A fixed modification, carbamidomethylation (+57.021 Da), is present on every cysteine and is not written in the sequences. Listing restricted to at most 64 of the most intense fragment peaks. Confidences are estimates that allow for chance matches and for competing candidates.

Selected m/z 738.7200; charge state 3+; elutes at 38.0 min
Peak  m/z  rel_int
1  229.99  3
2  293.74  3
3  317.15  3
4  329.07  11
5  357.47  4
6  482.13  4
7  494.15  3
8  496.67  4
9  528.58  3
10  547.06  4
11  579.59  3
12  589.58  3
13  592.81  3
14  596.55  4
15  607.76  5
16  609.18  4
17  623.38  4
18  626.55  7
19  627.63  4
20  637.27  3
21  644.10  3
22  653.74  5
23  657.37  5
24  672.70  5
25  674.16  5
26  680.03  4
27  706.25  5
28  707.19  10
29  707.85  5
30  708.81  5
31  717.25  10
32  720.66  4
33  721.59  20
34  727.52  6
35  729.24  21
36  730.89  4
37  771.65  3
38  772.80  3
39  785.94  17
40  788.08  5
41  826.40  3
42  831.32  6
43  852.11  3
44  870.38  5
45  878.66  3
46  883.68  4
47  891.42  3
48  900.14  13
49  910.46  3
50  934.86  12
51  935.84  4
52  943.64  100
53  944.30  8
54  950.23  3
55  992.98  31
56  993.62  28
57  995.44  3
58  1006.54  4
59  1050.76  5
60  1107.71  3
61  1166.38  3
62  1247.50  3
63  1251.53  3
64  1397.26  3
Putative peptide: NDVSDIIIATDAGREGELVAR
Match confidence: 0.99
Mods: none; Molecular formula: C92H156N28O35; Calculated monoisotopic mass: 2213.1288 Da; Cleavages seen: 6 of 20; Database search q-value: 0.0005; Protein's organism: Trichococcus patagoniensis; Order not shown by the fragments: D5-A9, T10-R14, E15-R21
Peaks accounted for:
b2	229.99
b3	329.07
y12++	637.27
b14++	721.59
y14++ or a7	729.24
y15++ or b15++	785.94
y17++	900.14
y18++	943.64
y19++	992.98
y20++	1050.76

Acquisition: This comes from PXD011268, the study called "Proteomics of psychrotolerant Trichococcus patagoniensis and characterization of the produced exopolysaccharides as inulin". Organism: Trichococcus patagoniensis. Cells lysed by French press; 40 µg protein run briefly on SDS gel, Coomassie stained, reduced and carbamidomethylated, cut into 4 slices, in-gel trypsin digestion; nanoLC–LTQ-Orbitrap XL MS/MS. Recorded for this sample: strain: DSM 18806T; material: cells; treatment: growth at 30 °C; extract: French press lysate, in-gel tryptic digest; fraction: gel slice a. Protease for the digest: trypsin. Fragmentation technique: CID. The fragment scans are low resolution (about ±0.5 m/z).